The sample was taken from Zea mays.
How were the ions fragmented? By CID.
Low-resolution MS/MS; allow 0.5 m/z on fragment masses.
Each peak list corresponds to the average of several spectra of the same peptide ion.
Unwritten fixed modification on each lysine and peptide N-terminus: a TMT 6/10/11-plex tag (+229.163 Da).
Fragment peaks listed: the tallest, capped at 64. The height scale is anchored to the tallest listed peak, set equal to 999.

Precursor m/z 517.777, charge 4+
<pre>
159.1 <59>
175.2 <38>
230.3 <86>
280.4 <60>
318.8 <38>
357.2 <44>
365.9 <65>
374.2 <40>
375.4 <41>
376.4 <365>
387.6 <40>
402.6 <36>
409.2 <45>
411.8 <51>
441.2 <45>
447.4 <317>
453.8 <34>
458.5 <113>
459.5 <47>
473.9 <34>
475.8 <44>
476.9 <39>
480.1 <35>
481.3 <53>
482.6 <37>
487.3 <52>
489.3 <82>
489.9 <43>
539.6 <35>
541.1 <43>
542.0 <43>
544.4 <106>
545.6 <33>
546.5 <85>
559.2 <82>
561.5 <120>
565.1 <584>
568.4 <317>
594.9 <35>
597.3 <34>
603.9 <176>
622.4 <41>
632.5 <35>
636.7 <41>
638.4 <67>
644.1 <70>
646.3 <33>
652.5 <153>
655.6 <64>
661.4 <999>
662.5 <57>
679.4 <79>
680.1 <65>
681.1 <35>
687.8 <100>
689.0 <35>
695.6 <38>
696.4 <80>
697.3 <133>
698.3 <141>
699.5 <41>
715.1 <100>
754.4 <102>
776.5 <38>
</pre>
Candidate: HTPEGAALEADWNAK, probability 0.99
Modifications: only the fixed ones
Chemical formula: C86[13C]8H144N22[15N]2O28
Monoisotopic mass: 2067.0791 Da
Matched intensity: 45%
Protein: Transketolase, chloroplastic (Q7SIC9)
Taxon: Zea mays
Residues the ladder does not order: H1-E4, G5-E9
Assigned peaks: 159.1 imm. W; 376.4 y1; 447.4 y2; 544.4 y3-NH3; 561.5 y3; 568.4 b9^2; 603.9 b10^2; 652.5 b11-H2O^2; 661.4 b11^2; 687.8 y11^2; 754.4 b12^2